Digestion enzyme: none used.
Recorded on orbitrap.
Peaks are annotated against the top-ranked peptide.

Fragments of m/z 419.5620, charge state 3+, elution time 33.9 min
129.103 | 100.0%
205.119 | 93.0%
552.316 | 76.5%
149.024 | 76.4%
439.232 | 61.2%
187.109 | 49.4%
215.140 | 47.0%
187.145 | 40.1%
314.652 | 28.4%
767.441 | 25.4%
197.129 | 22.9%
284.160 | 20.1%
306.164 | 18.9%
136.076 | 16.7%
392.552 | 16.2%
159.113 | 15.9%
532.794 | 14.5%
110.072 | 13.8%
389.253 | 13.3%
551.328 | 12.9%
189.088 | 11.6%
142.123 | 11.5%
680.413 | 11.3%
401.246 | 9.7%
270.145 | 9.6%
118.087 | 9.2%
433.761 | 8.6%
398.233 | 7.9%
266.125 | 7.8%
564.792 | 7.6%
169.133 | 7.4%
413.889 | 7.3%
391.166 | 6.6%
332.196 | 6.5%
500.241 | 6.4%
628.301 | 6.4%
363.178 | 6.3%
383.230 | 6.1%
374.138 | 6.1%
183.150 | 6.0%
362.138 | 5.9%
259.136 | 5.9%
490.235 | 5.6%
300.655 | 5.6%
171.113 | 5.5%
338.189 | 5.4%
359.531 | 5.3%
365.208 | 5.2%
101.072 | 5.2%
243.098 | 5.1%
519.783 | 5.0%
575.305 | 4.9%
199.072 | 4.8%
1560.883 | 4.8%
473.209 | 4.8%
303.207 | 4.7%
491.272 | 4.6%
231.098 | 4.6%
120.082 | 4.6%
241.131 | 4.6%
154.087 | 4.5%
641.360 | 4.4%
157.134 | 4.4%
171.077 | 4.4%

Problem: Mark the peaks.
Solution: 439.232 (y3), 552.316 (y4), 680.413 (y5), 767.441 (y6), 433.761 (y7^2), 491.272 (y8^2), 564.792 (y9^2), 391.166 (b3), 490.235 (b4), 332.196 (y5-NH3^2), 532.794 (y9-CH4SO^2), 374.138 (b3-NH3), 473.209 (b4-NH3), 641.360 (b6-CH4SO), 413.889 (precursor-NH3^3), 362.138 (int M[Oxidation]DV), 136.076 (immonium Y)

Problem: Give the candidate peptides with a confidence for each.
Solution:
#1 KM[Oxidation]DVSKITRY, 99%

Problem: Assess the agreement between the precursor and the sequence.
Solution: m/z calculated: 419.5604. Resulting error: +3.7 ppm.

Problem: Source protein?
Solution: Zinc finger protein 644 (ZNF644, Q9H582), residues 294 to 303.

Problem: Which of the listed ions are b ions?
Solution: b3 and b4.